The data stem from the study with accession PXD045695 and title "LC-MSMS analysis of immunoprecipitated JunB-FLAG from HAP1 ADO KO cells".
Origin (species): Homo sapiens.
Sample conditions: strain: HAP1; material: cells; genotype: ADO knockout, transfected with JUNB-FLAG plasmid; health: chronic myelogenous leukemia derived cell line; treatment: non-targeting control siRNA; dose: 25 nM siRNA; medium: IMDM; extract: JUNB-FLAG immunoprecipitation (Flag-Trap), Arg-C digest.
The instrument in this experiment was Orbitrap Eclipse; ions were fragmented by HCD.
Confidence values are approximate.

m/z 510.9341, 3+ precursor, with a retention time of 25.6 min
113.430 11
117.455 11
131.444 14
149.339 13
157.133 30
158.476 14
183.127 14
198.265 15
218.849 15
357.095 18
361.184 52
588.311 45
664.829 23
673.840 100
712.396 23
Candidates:
- AIERLEGSSGGIGER [fairly high]
Formula: C62H107N21O24
Calculated monoisotopic mass: 1529.7798 Da
Error: +0.4 ppm
Explained intensity: 69%
Bonds covered: 4 of 14
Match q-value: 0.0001
Protein match: PAX3- and PAX7-binding protein 1 (PAXBP1, Q9Y5B6)
Position in protein: 426-440
Organism: Homo sapiens
Neutral mass: 1529.780 Da
Assignments: 673.840 is y13^2; 361.184 is y3; 588.311 is y6; 157.133 is a2; 664.829 is y13-H2O^2; 712.396 is b6